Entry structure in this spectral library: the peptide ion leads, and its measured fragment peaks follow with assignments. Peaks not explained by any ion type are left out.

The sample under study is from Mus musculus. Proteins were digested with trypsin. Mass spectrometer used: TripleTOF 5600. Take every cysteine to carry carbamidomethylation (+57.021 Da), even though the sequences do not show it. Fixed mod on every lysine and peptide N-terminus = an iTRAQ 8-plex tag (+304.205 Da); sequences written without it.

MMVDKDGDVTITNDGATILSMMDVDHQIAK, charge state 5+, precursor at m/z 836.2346
110.069:0.35 "imm H"
187.143:0.42 "int TI-CO"
215.137:0.22 "int TI"
219.078:0.16 "int SM"
230.078:0.25 "int ND"
253.094:0.27 "int DH"
381.150:0.18 "int DHQ"
436.245:0.78 "b1"
451.316:0.55 "y1"
522.351:0.57 "y2"
548.331:0.17 "int DK"
567.286:0.66 "b2"
635.433:0.41 "y3"
666.365:0.40 "b3"
746.471:0.17 "y4-NH3"
763.491:0.38 "y4"
781.389:0.48 "b4"
850.944:0.45 "b10++"
900.562:0.30 "y5"
1015.583:0.24 "y6"
1101.056:0.17 "b15++"
1114.650:0.17 "y7"
1178.600:0.24 "b17-NH3++"
1213.692:0.16 "b5"
1328.708:0.43 "b6"
1360.716:0.28 "y9"
1500.750:1.00 "b8"
1578.773:0.41 "y11"
1599.846:0.42 "b9"
1682.857:0.59 "b10-H2O"
1691.876:0.82 "y12"
1804.969:0.26 "y13"
1813.973:0.39 "b11"
1896.975:0.27 "b12-H2O"
Probability correct: 0.99

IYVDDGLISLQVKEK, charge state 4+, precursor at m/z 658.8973
136.076:0.25 "imm Y"
173.130:0.19 "int IS-CO"
183.114:0.07 "int IS-H2O"
201.123:0.10 "int IS"
242.150:0.07 "int LQ"
288.082:0.08 "int DDG"
305.212:0.35 "tag ion"
390.298:0.08 "a1"
418.299:1.00 "b1"
451.313:0.35 "y1"
553.369:0.11 "a2"
562.347:0.10 "y2-H2O"
580.365:0.32 "y2"
581.365:0.61 "b2"
680.431:0.21 "b3"
720.452:0.21 "y7++"
795.462:0.12 "b4"
910.470:0.17 "b5"
967.518:0.79 "b6"
1012.664:0.13 "y3"
1052.604:0.09 "a7"
1080.577:0.62 "b7"
1111.738:0.12 "y4"
1193.673:0.08 "b8"
1222.751:0.10 "y5-NH3"
1239.788:0.10 "y5"
1262.706:0.11 "b9-H2O"
1352.881:0.11 "y6"
1553.000:0.19 "y8"
Probability correct: 0.99

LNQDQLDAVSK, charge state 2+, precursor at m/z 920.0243
418.296:1.00 "b1"
451.312:0.59 "y1"
532.346:0.41 "b2"
538.341:0.71 "y2"
637.426:0.18 "y3"
660.402:0.32 "b3"
708.446:0.50 "y4"
775.421:0.69 "b4"
823.484:0.21 "y5"
903.487:0.36 "b5"
911.001:0.13 "precursor-H2O++"
911.515:0.35 "precursor-NH3++"
936.557:0.21 "y6"
1047.596:0.17 "y7-NH3"
1064.627:0.26 "y7"
1131.579:0.12 "b7"
1179.665:0.12 "y8"
1202.625:0.23 "b8"
1284.656:0.12 "b9-NH3"
1301.687:0.32 "b9"
1388.712:0.20 "b10"
1421.746:0.21 "y10"
Probability correct: 0.99

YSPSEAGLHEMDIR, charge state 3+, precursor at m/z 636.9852
110.071:0.30 "imm H"
136.074:0.04 "imm Y"
157.097:0.06 "int SP-CO"
158.092:0.05 "y1-NH3"
175.120:0.18 "y1"
185.092:0.05 "int SP"
239.116:0.03 "int HE-CO"
267.112:0.08 "int HE"
271.180:0.06 "y2-NH3"
288.205:1.00 "y2"
440.283:0.08 "a1"
468.277:0.22 "b1"
513.181:0.10 "int HEMD"
527.312:0.04 "a2"
534.273:0.03 "y4"
537.296:0.13 "b2-H2O"
555.302:0.25 "b2"
663.314:0.13 "y5"
721.389:0.04 "b4-H2O"
739.394:0.04 "b4"
800.373:0.11 "y6"
868.435:0.06 "b5"
939.458:0.04 "b6"
970.481:0.06 "y8"
996.510:0.06 "b7"
1109.575:0.03 "b8"
Probability correct: 0.99